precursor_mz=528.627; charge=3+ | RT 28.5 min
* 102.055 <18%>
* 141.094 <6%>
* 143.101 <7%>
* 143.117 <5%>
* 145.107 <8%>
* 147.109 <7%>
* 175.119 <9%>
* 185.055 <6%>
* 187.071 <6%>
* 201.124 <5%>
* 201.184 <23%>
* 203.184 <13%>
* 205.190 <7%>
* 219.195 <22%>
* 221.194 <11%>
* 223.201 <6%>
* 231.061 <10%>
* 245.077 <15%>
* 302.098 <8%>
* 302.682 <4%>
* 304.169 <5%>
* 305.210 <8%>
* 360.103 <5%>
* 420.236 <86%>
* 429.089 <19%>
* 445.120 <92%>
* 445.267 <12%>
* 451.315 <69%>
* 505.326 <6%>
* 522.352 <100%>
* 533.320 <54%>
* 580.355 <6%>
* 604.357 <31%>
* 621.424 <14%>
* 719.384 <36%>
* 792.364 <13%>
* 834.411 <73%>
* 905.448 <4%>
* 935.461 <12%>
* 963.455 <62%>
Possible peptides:
- (+304.21)-DIADDEVAK(+304.21) 99%
Modified residues: an iTRAQ 8-plex tag on the N-terminus and an iTRAQ 8-plex tag on K9
Chemical formula: C54[13C]14H114N16[15N]2O24
Theoretical neutral mass: 1582.8664 Da
Intensity explained: 68%
Residues whose order the peaks leave open: none
Peaks accounted for:
522.352 → y2
420.236 → b1
834.411 → b5
451.315 → y1
963.455 → b6
533.320 → b2
719.384 → b4
604.357 → b3
102.055 → E immonium
245.077 → int(DE)
621.424 → y3
935.461 → a6
231.061 → int(DD)
305.210 → cleaved tag
302.098 → int(ADD)
505.326 → a2
187.071 → int(AD)
360.103 → int(DDE)

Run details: Species: Rattus rattus. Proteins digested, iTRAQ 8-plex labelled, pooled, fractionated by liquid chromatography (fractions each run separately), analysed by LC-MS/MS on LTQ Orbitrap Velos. Sample details: material: INS-1E insulinoma cells; strain: INS-1E. Digestion: trypsin. Setup: LTQ Orbitrap Velos, HCD.